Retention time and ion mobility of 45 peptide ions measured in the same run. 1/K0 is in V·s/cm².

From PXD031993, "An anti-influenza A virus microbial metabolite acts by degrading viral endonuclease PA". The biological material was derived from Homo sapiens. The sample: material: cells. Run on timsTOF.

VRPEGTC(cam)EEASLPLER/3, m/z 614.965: 28.9 min, 1/K0 0.851
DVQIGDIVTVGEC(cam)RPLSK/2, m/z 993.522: 55.7 min, 1/K0 1.281
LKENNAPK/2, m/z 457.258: 4.3 min, 1/K0 0.814
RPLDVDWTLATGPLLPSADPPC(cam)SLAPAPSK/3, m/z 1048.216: 78.4 min, 1/K0 1.079
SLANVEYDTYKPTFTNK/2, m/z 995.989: 40.8 min, 1/K0 1.230
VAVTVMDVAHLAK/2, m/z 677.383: 49.2 min, 1/K0 1.053
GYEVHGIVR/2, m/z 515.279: 18.0 min, 1/K0 0.885
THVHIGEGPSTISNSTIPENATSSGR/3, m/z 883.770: 27.1 min, 1/K0 0.990
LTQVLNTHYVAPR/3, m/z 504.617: 30.4 min, 1/K0 0.873
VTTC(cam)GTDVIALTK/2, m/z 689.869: 38.6 min, 1/K0 0.987
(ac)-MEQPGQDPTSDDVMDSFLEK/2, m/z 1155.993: 77.0 min, 1/K0 1.254
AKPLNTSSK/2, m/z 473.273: 4.4 min, 1/K0 0.834
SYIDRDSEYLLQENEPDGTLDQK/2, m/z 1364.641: 47.5 min, 1/K0 1.342
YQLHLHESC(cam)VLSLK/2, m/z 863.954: 39.5 min, 1/K0 1.141
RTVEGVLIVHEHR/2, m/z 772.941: 15.7 min, 1/K0 1.054
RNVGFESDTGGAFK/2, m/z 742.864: 23.3 min, 1/K0 1.014
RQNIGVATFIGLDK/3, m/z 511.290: 52.3 min, 1/K0 0.843
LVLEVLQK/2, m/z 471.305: 48.2 min, 1/K0 0.825
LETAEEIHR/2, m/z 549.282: 10.4 min, 1/K0 0.901
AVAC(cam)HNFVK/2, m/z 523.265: 9.3 min, 1/K0 0.888
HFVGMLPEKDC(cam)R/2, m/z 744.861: 21.2 min, 1/K0 1.052
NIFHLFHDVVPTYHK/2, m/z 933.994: 54.1 min, 1/K0 1.183
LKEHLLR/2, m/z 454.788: 8.8 min, 1/K0 0.842
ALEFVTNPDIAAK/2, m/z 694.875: 49.9 min, 1/K0 0.986
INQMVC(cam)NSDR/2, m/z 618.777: 10.5 min, 1/K0 0.927
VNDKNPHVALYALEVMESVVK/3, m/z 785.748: 79.7 min, 1/K0 0.965
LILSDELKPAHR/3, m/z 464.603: 29.0 min, 1/K0 0.786
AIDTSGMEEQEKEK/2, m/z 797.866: 11.4 min, 1/K0 1.090
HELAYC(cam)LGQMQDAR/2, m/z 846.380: 33.8 min, 1/K0 1.083
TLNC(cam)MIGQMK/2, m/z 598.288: 35.0 min, 1/K0 0.926
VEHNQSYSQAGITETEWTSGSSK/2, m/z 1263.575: 29.4 min, 1/K0 1.294
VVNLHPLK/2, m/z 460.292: 19.2 min, 1/K0 0.840
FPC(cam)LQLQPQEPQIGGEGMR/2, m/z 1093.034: 62.4 min, 1/K0 1.236
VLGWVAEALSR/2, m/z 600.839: 67.9 min, 1/K0 0.920
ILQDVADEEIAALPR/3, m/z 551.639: 60.5 min, 1/K0 0.843
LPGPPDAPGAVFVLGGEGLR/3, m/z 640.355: 77.0 min, 1/K0 0.942
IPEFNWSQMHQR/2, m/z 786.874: 44.2 min, 1/K0 1.061
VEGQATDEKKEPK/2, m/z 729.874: 6.4 min, 1/K0 1.036
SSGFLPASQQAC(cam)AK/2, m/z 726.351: 25.7 min, 1/K0 1.029
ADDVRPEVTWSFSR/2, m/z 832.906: 45.3 min, 1/K0 1.071
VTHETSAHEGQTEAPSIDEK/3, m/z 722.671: 8.6 min, 1/K0 0.930
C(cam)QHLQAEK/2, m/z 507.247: 6.5 min, 1/K0 0.855
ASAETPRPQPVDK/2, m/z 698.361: 7.9 min, 1/K0 0.996
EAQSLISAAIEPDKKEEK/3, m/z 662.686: 31.8 min, 1/K0 0.930
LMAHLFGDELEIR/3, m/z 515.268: 60.3 min, 1/K0 0.814